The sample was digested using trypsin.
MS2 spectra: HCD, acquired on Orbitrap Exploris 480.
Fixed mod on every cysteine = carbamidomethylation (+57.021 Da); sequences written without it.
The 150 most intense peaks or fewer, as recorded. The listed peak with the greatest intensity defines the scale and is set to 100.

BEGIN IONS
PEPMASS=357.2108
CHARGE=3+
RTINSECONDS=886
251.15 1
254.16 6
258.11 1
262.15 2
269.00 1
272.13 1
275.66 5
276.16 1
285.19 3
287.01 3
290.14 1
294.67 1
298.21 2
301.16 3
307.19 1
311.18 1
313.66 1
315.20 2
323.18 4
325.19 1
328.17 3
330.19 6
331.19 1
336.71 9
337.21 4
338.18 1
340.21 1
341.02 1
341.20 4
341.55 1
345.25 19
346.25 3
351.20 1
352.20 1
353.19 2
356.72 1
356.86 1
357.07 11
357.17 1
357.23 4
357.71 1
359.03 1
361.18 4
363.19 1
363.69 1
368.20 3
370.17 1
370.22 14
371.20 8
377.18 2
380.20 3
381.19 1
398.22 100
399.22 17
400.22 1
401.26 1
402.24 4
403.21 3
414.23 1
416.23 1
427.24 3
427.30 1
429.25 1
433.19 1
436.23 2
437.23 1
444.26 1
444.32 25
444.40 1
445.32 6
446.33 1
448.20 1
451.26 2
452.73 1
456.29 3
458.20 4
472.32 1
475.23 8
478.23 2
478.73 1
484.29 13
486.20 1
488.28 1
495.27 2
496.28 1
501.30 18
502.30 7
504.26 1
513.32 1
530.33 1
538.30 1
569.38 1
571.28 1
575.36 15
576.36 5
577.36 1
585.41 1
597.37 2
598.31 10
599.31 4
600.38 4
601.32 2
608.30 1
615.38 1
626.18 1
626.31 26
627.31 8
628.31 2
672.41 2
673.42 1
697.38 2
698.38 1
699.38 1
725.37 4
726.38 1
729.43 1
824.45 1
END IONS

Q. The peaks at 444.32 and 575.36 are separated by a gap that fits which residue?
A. A difference of 131.04 is observed; it matches methionine (M), residue mass 131.04.

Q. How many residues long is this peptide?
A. Number of residues: 10.

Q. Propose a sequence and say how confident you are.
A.
* RPSGPMVVVK | 99%

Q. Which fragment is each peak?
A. {"254.16": "b2", "298.21": "int. VVV", "313.66": "b6^2+", "323.18": "b3-18", "328.17": "int. PMV", "330.19": "int. MVV", "331.19": "int. MVV 13C", "336.71": "y6^2+", "337.21": "y6^2+ 13C", "345.25": "y3", "346.25": "y3 13C", "363.19": "b7^2+", "363.69": "b7^2+ 13C", "370.22": "a4", "380.20": "b4-18", "398.22": "b4", "399.22": "b4 13C", "427.24": "int. PMVV", "429.25": "int. MVVV", "444.32": "y4", "445.32": "y4 13C", "495.27": "b5", "575.36": "y5", "576.36": "y5 13C", "598.31": "a6", "599.31": "a6 13C", "608.30": "b6-18", "626.31": "b6", "627.31": "b6 13C", "628.31": "b6 13C2", "672.41": "y6", "673.42": "y6 13C", "697.38": "a7", "698.38": "a7 13C", "725.37": "b7", "726.38": "b7 13C", "729.43": "y7", "824.45": "b8"}
Probably mixed in: VRDLLNADR (3+, m/z 357.87): y2 290.14, y3 361.18, b3 371.20, y4 475.23, b4 484.29, b5 597.37